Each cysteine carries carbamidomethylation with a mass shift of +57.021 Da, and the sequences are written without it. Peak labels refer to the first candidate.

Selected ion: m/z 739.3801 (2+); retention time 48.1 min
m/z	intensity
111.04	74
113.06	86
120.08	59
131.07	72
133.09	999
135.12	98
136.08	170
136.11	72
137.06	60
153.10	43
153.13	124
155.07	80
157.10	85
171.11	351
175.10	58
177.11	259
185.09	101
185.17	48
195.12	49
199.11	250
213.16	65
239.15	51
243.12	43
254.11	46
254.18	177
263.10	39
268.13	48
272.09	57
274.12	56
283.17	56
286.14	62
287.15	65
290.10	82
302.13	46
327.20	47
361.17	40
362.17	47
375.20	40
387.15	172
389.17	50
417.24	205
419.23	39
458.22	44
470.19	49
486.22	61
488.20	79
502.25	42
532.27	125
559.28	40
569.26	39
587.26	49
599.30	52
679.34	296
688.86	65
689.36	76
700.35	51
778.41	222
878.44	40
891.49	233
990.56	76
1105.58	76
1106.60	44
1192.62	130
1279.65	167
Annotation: 153.13 -> y1 +K(+6.02), 254.18 -> y2 +T, 417.24 -> y3 +Y, 532.27 -> y4 +D, 679.34 -> y5 +F, 778.41 -> y6 +V, 891.49 -> y7 +L, 990.56 -> y8 +V, 1105.58 -> y9 +D, 1192.62 -> y10 +S, 1279.65 -> y11 +S, 688.86 -> y12^2 +P, 199.11 -> b2 +TP, 286.14 -> b3 +S, 488.20 -> b5 +SD, 587.26 -> b6 +V, 700.35 -> b7 +L, 135.12 -> y1-H2O, 136.11 -> y1-NH3, 268.13 -> b3-H2O, 470.19 -> b5-H2O, 569.26 -> b6-H2O, 171.11 -> a2, 559.28 -> a6, 157.10 -> internal-PS-CO, 185.09 -> internal-PS, 185.17 -> internal-VL-CO, 213.16 -> internal-VL, 263.10 -> internal-FD, 272.09 -> internal-SSD-H2O, 290.10 -> internal-SSD, 302.13 -> internal-SDV, 362.17 -> internal-VFD, 387.15 -> internal-PSSD, 389.17 -> internal-SSDV, 486.22 -> internal-PSSDV, 599.30 -> internal-PSSDVL, 120.08 -> imm. F, 136.08 -> imm. Y, 689.36 -> y12^2 M+1
Possible identities: {"TPSSDVLVFDYTK(+6.02)": "99%"}
Chemical formula: C61[13C]6H102N14O23; Intensity explained: 64%; Backbone bonds with an ion: 12 of 12

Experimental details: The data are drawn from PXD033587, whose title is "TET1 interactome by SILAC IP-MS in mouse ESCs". Sample source (organism): Mus musculus. Conditions of this sample: material: embryonic stem cells; silac mix: Tet1 FLAG IP (light) vs empty vector IP (heavy). The peptides come from proteins digested with trypsin. Instrument = LTQ Orbitrap Velos; fragmentation = HCD.